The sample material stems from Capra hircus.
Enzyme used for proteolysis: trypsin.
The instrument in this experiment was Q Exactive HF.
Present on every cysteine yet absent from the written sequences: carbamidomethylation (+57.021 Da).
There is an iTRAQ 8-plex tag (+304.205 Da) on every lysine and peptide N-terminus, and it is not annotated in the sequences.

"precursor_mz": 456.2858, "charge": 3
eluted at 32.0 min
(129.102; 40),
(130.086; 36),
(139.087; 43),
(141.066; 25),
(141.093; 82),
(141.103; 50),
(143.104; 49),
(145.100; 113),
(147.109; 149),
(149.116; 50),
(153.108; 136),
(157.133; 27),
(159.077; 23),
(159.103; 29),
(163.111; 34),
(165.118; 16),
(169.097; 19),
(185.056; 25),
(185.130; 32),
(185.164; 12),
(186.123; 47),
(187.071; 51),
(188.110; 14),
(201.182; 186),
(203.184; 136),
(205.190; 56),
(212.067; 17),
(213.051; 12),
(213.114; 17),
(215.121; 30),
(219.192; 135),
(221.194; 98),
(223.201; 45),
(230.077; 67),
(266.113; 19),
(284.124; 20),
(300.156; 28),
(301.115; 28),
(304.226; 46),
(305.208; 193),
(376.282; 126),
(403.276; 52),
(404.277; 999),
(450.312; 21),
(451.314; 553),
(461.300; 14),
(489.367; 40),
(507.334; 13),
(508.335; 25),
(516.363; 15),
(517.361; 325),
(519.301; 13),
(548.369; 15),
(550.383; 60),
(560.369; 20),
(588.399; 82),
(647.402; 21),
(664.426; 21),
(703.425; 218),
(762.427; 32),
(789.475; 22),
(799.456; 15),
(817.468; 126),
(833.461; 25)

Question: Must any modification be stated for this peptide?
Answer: None.

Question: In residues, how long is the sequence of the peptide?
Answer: Length: 7 residues.

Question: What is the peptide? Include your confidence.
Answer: VIADNVK
Probability: 99%
Runners-up: n/a

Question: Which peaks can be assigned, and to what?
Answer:
451.314,y1 +K
550.383,y2 +V
664.426,y3 +N
404.277,b1 +V
517.361,b2 +I
588.399,b3 +A
703.425,b4 +D
817.468,b5 +N
647.402,y3-NH3
762.427,y4-NH3
833.461,y5-NH3
799.456,b5-H2O
376.282,a1
489.367,a2
789.475,a5
159.077,int AD-CO
187.071,int AD
230.077,int DN
300.156,int IAD
301.115,int ADN
305.208,cleaved tag

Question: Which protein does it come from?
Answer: Triosephosphate isomerase (TPI1, A0A452ET55), residues 196 to 202; number of other genes with the same peptide: 1.

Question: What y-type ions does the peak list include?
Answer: y1, y2 and y3.

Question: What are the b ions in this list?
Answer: b1, b2, b3, b4 and b5.

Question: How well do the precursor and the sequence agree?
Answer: Expected m/z 456.2887; deviation -6.2 ppm.